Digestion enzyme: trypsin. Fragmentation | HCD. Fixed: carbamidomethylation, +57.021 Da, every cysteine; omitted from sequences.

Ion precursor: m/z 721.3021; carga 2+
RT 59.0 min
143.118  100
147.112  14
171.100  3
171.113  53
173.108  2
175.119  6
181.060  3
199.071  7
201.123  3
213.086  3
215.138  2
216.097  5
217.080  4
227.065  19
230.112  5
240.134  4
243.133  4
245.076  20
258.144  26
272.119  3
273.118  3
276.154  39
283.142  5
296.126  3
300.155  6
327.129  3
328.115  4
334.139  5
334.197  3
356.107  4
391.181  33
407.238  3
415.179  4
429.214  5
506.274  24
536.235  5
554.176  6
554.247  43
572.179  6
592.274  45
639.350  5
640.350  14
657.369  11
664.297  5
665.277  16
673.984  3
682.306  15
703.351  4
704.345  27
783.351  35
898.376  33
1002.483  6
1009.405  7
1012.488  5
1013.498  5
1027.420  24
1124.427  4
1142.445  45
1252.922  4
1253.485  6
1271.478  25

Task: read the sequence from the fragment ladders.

The neutral mass calculated from the precursor m/z 721.3021 and charge 2+ is 1440.590 Da.

y-ion ladder, read starting at the C-terminus, from H2O plus a proton (19.018):
y1 147.112: +128.094 = K
y2 276.154: +129.042 = E
y3 391.181: +115.027 = D
y4 554.247: +163.066 = Y
y5 682.306: +128.059 = Q
y6 783.351: +101.045 = T
y7 898.376: +115.025 = D
y8 1027.420: +129.044 = E
y9 1142.445: +115.025 = D
y10 1271.478: +129.033 = E
Delta (MH+ - last y): 170.12 = a gap that may be A + V, or G + L/I (this step gives no order)

For the b series, read from the N-terminus and start from a proton (1.007):
b2 171.113: +170.106 = a gap that may be A + V, or G + L/I (this step gives no order)
b3 300.155: +129.042 = E
b4 415.179: +115.024 = D

What the steps support is (170.106 Da)EDEDTQYDEK; they leave the rest open.

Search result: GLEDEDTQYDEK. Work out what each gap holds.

GL accounts for the 170.106 gap (calc. 170.106).
Total: 1440.589 Da calculated, 1440.590 Da from the precursor.

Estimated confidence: confident
Peak identities: 147.112 y1, 276.154 y2, 391.181 y3, 554.247 y4, 682.306 y5, 783.351 y6, 898.376 y7, 1027.420 y8, 1142.445 y9, 1271.478 y10, 171.113 b2, 300.155 b3, 415.179 b4, 258.144 y2-H2O, 536.235 y4-H2O, 664.297 y5-H2O, 665.277 y5-NH3, 1009.405 y8-H2O, 1124.427 y9-H2O, 1253.485 y10-H2O, 143.118 a2, 199.071 internal DT-H2O, 215.138 internal LE-CO, 217.080 internal DT, 227.065 internal ED-H2O, 230.112 internal TQ, 243.133 internal LE, 245.076 internal ED